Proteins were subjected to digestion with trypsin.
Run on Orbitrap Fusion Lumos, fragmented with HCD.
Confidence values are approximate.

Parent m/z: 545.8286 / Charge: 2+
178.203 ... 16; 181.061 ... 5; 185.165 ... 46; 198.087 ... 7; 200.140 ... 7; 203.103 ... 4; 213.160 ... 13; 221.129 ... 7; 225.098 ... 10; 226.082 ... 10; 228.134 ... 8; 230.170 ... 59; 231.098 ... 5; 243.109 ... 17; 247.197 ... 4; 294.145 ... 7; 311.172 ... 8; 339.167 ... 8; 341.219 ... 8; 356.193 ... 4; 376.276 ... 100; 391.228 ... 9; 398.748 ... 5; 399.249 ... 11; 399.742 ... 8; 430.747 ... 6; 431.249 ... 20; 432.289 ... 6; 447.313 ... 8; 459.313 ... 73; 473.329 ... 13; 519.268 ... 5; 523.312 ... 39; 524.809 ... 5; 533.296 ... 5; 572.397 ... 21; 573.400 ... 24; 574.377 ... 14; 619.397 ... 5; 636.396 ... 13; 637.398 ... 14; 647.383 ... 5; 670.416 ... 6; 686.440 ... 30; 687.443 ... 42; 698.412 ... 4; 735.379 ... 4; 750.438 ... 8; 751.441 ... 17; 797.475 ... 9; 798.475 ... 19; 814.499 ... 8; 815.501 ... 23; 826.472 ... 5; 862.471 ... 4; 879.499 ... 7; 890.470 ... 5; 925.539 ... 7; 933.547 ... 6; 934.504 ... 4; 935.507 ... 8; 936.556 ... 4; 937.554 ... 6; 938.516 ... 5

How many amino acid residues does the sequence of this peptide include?
Number of residues: 7.

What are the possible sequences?
LVQNIM(+15.99)K(+229.16) [99%]

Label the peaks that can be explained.
376.276 = y1, 459.313 = y2-CH4SO, 230.170 = cleaved tag, 185.165 = a2, 523.312 = y2, 686.440 = y4-CH4SO, 572.397 = y3-CH4SO, 213.160 = b2, 636.396 = y3, 750.438 = y4, 814.499 = y5-CH4SO, 341.219 = b3, 356.193 = int. QNI